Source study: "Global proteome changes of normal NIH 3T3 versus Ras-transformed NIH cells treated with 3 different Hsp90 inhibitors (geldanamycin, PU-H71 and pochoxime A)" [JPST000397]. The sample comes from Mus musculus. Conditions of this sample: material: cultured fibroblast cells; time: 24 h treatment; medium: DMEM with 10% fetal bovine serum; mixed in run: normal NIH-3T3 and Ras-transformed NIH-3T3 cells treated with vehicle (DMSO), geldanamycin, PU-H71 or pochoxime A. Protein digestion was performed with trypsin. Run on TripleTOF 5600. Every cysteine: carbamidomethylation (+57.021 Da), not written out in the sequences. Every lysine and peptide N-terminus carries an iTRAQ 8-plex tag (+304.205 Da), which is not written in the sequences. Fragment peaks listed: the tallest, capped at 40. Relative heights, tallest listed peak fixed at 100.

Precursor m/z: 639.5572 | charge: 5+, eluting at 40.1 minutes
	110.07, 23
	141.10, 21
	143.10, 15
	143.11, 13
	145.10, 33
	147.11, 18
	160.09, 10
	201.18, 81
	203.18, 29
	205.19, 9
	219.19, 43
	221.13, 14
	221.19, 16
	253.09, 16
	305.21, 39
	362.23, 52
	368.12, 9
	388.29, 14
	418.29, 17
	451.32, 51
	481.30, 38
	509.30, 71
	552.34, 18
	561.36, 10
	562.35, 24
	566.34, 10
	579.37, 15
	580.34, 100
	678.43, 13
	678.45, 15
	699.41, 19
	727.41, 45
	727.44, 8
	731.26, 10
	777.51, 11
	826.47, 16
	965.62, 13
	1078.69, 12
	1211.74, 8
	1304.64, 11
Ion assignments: 110.07 = immonium H | 253.09 = DH internal | 305.21 = whole tag | 362.23 = b1 | 368.12 = DDH internal | 451.32 = y1 | 481.30 = a2 | 509.30 = b2 | 552.34 = a3 | 561.36 = y2-H2O | 562.35 = y2-NH3 | 579.37 = y2 | 580.34 = b3 | 699.41 = a4 | 727.41 = b4 | 777.51 = y4 | 826.47 = b5 | 1304.64 = b9
Sequence: GFAFVTFDDHDTVDKIVVQK (prob. 98%)
Calculated monoisotopic mass: 3192.7587 Da | Backbone bonds with an ion: 9 of 19 | Measured neutral mass: 3192.750 Da | Order not shown by the fragments: T6-D9, H10-I16